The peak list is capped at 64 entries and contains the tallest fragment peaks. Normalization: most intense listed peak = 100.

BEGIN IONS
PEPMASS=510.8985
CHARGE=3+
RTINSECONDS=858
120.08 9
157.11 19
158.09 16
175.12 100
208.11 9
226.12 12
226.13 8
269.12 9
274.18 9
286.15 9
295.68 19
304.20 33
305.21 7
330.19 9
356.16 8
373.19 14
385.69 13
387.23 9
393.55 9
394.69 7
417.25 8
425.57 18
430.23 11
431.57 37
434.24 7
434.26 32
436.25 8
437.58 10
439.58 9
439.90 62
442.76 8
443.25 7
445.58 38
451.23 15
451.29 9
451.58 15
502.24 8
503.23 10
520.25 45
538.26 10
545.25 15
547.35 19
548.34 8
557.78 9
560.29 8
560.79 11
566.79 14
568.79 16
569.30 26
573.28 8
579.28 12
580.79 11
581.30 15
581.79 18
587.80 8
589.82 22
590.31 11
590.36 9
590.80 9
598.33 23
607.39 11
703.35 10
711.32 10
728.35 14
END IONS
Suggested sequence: (+304.21)-ERS(+79.97)RS(+79.97)FER
How sure: 0.98
Other contenders: none
Modified residues: a TMTpro tag on the N-terminus, phosphorylation on S3 and phosphorylation on S5
Theoretical neutral mass: 1529.6714 Da
From protein: Cyclin-L1 (Ccnl1, Q52KE7)
Protein positions: 506-513
Taxon: Mus musculus
Interpreted peaks: 120.08 [immonium F], 157.11 [y1-H2O], 158.09 [y1-NH3], 175.12 [y1], 226.12 [y3++], 286.15 [y2-H2O], 295.68 [b2++], 305.21 [cleaved tag], 330.19 [b3-H3PO4++], 434.26 [b1], 451.23 [y3], 520.25 [y4-H3PO4], 590.36 [b2]

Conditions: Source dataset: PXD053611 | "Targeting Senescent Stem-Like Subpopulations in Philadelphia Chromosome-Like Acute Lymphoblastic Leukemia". The sample was obtained from Mus musculus. The protease used was trypsin. Peptides were fragmented with HCD and the spectra were recorded on Q Exactive HF.